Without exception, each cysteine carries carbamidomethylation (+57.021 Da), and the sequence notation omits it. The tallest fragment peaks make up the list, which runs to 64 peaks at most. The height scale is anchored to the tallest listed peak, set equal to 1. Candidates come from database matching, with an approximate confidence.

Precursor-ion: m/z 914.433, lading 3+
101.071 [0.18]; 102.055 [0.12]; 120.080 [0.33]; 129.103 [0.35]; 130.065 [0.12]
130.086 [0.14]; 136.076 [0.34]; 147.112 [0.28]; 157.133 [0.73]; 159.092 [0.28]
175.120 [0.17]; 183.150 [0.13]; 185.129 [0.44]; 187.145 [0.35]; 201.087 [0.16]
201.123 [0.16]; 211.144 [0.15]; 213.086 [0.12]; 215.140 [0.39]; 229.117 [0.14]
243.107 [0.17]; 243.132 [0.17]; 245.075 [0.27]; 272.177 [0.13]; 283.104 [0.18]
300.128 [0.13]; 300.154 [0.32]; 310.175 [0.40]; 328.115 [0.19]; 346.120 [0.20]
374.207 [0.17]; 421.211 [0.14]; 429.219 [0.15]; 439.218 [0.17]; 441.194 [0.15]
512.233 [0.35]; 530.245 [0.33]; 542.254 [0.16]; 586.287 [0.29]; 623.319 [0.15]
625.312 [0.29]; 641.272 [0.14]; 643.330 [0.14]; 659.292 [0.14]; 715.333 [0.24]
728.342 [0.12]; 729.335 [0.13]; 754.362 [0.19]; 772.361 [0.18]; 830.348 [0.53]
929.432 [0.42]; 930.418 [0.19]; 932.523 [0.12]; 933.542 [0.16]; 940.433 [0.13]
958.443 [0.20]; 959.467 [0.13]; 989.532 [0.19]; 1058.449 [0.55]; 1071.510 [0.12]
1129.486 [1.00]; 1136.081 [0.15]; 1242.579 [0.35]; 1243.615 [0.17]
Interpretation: AIDETIEWIEGNQLAEVDEFEYK, high
PTMs: none; Molecular formula: C123H181N27O44; Monoisotopic mass: 2740.2756 Da; Explained intensity: 77%; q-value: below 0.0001; Order not fixed by the main ion series: A1-I2, E4-T5, I9-Q13
Matched peaks: 101.071 is immonium Q, 102.055 is immonium E, 120.080 is immonium F, 129.103 is y1-H2O, 130.086 is y1-NH3, 136.076 is immonium Y, 147.112 is y1, 157.133 is a2, 159.092 is immonium W, 185.129 is b2, 187.145 is internal TI-CO, 201.087 is internal AE, 201.123 is internal ID-CO, 215.140 is internal TI, 229.117 is internal ID, 243.107 is internal NQ, 243.132 is internal IE, 245.075 is internal DE, 300.128 is internal GNQ, 300.154 is b3, 310.175 is y2, 328.115 is internal DET-H2O, 346.120 is internal DET, 421.211 is y3-H2O, 439.218 is y3, 512.233 is b5-H2O, 530.245 is b5, 586.287 is y4, 625.312 is b6-H2O, 643.330 is b6, 715.333 is y5, 754.362 is b7-H2O, 772.361 is b7, 830.348 is y6, 929.432 is y7, 940.433 is b8-H2O, 958.443 is b8, 1058.449 is y8, 1129.486 is y9, 1242.579 is y10

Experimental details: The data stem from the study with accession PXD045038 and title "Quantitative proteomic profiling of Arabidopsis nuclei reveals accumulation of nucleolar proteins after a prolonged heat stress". Material from Arabidopsis thaliana was analysed. Recorded for this sample: strain: Col-0; material: seedling nuclei; time: 15-day-old seedlings; medium: MS medium with 1% sucrose; extract: nuclear protein extract. The proteins had been digested by trypsin. The instrument was Q Exactive Plus.